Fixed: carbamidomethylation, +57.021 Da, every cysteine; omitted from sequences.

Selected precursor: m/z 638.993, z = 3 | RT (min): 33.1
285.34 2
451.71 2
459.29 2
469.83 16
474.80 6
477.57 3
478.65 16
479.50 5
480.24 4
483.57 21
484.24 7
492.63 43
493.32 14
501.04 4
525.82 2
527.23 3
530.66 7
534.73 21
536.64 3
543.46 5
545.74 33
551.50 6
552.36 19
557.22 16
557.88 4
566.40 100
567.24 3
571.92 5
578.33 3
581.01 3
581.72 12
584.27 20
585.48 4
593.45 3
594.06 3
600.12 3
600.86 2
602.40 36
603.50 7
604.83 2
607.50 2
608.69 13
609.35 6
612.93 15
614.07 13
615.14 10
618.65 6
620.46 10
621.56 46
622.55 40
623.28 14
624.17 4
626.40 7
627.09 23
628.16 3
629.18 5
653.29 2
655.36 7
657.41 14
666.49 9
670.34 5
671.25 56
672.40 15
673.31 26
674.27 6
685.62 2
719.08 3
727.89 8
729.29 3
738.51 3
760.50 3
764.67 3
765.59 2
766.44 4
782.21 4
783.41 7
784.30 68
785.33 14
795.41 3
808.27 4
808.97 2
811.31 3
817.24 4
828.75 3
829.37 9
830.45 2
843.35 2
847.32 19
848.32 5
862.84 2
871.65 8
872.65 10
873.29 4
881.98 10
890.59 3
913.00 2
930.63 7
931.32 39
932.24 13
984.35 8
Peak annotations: y5+ 527.23; y6+ +G 584.27; y7+ +S 671.25; y8+ +I 784.30; y9+ +F 931.32; y10++ +H 534.73; y12++ +SS 621.56; y14++ +PD 727.89; y16++ +PK[+6.0201] 843.35; y17+++ +G 581.72; b7+ 673.31; b9+ +SS 847.32; b10+ +H 984.35; b10++ 492.63; b11++ +F 566.40; b12++ +I 623.28; b13++ +S 666.49; b18++ 881.98; y7-H2O+ 653.29; b9-H2O+ 829.37; b13-H2O++ 657.41; y7+ iso1 672.40; b7+ iso1 674.27; y8+ iso1 785.33; b9-H2O+ iso1 830.45; b9+ iso1 848.32; y9+ iso1 932.24
Candidate peptides:
* ATGPK[+6.0201]PDSSHFISGSASEK[+6.0201] (99%)
Modifications: a heavy SILAC label on K5 and a heavy SILAC label on K19
Monoisotopic mass: 1913.9522 Da
Explained intensity: 52%
Protein match: LIM domain only 7 (Lmo7, A0AAQ4VMW3)
Measured neutral mass: 1913.957 Da

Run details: The specimen is from Mus musculus. Conditions of this sample: strain: TtT/GF; material: cultured cells; silac mix: vehicle (light) and SB431542 TGFβ receptor I inhibitor (heavy); fraction: fraction 16. Proteolytic enzyme: trypsin. The mass spectrometer used for acquisition was LTQ Orbitrap. Fragment tolerance: 0.5 m/z.